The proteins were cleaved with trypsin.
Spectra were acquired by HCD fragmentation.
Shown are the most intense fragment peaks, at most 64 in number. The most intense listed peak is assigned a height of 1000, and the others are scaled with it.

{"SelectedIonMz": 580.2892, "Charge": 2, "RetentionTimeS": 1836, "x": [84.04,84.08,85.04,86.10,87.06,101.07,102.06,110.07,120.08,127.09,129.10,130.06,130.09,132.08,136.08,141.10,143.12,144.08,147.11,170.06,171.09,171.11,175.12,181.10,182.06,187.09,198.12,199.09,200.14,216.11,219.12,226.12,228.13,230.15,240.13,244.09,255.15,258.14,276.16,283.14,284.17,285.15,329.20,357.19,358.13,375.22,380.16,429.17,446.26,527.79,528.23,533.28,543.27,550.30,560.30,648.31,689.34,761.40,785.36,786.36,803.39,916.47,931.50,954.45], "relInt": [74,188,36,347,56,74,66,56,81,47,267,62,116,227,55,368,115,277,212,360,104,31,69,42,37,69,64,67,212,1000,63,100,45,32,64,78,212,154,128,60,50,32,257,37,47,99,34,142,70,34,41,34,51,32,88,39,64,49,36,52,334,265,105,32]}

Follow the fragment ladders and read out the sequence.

The precursor sits at m/z 580.2892 with charge 2+, so the neutral mass is 1158.564 Da.

y ladder as read from the C-terminus, with water plus a proton (19.018) as the base:
y1 147.11: +128.09 = K
y2 276.16: +129.05 = E
y3 375.22: +99.06 = V
y4 446.26: +71.04 = A
y5 560.30: +114.04 = N
y6 689.34: +129.04 = E
y7 803.39: +114.05 = N
y8 916.47: +113.08 = L/I
How far from the last y ion to MH+? 243.10 = W with the terminal +57.02

b ladder from the N-terminus, baseline proton = 1.007:
b? 357.19: +356.18 = residues left unassigned
b? 785.36: +428.17 = residues left unassigned
Step from the last b ion to MH+ less water: 356.20 = residues left unassigned

With a calculated mass of 1158.567 Da, (cam)-WLNENAVEK is the matched peptide. Telling L from I takes more than these masses.

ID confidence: 85%
Marked peaks: imm. E-H2O (84.04); imm. K-NH3 (84.08); imm. L/I (86.10); imm. N (87.06); imm. E (102.06); y1-H2O (129.10); y1-NH3 (130.09); AV-CO internal (143.12); y1 (147.11); AV internal (171.11); a1 (216.11); LN internal (228.13); NE internal (244.09); y2-H2O (258.14); y2 (276.16); NAV internal (285.15); a2 (329.20); b2 (357.19); NEN internal (358.13); y3 (375.22); NENA internal (429.17); y4 (446.26); y5 (560.30); y6 (689.34); b6 (785.36); y7-NH3 (786.36); y7 (803.39); y8 (916.47)